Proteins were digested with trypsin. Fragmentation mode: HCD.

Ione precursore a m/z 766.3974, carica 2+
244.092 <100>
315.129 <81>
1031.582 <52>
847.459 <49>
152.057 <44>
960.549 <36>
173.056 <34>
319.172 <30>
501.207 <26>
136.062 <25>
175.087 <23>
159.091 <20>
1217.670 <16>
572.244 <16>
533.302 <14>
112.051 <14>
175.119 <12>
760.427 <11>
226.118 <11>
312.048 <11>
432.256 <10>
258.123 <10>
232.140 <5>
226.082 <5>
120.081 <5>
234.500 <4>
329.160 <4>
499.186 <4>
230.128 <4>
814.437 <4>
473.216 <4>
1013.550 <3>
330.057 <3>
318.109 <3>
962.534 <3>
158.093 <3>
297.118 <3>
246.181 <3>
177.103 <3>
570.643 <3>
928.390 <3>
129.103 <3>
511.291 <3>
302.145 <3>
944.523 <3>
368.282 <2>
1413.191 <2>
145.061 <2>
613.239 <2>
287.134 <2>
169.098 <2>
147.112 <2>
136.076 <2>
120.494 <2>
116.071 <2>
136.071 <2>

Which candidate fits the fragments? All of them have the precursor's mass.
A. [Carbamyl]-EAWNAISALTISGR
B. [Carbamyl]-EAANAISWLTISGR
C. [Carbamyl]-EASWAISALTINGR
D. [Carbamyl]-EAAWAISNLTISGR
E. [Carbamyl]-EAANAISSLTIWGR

D, peptide [Carbamyl]-EAAWAISNLTISGR. Matched fragment ions of the b and y series: 7 for A, 9 for B, 4 for C, 15 for D and 6 for E.

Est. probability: 0.99
What each peak is:
ion	m/z
a(1)+	145.06
y(1)-NH3+	158.09
immonium W	159.09
b(1)+	173.06
y(1)+	175.12
b(2)-H2O+	226.08
int AW-CO	230.13
y(2)+	232.14
b(2)+	244.09
int AW	258.12
a(3)+	287.13
b(3)-H2O+	297.12
y(3)-NH3+	302.15
b(3)+	315.13
y(3)+	319.17
int AAW	329.16
y(4)+	432.26
a(4)+	473.22
b(4)+	501.21
y(5)+	533.30
b(5)+	572.24
y(7)+	760.43
y(8)+	847.46
y(9)+	960.55
y(10)+	1031.58
y(11)+	1217.67